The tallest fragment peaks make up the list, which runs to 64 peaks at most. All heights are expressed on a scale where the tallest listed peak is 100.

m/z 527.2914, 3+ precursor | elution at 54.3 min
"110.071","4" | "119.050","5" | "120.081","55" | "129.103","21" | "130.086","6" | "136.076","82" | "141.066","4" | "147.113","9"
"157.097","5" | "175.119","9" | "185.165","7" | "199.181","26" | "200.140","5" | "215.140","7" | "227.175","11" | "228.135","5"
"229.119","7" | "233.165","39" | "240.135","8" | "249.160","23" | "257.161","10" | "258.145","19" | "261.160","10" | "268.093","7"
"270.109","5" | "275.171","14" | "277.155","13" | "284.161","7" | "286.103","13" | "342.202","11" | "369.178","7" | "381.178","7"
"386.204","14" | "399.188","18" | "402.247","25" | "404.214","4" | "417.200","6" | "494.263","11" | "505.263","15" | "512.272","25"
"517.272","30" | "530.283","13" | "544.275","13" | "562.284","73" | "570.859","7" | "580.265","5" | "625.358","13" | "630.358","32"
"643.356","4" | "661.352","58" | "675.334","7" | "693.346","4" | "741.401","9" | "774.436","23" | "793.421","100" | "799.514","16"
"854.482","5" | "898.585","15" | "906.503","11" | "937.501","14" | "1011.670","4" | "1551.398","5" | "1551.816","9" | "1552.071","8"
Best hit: IIDSTIYLVGTEQK
ID confidence: 0.99
Other contenders: n/a
Modified residues: none
Precursor mass error: +1.2 ppm
Share of listed intensity explained: 51%
Protein: DNA-directed RNA polymerase subunit beta' (rpoC, A0AAE6M8H3)
Stretches of unproven order: S4-T5
Fragment ions: imm Y (136.076) | y5 (562.284) | y6 (661.352) | a2 (199.181) | b5-H2O (512.272) | int. IY-CO (249.160) | y7 (774.436) | y1-H2O (129.103) | y2-NH3 (258.145) | y4 (505.263) | y8 (937.501) | y2 (275.171) | y3-H2O (386.204) | int. IY (277.155) | b6-H2O (625.358) | y5-H2O (544.275) | b5 (530.283) | b2 (227.175) | b3 (342.202) | y2-H2O (257.161) | y1 (147.113) | int. TI (215.140) | int. ID (229.119) | int. IDST (417.200) | y1-NH3 (130.086) | int. VG (157.097) | y3 (404.214)

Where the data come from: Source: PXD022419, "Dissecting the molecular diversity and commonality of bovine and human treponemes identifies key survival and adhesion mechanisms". The sample: organism: Treponema phagedenis; material: cell pellet. Proteins were cut into peptides with trypsin. Which instrument? Q Exactive.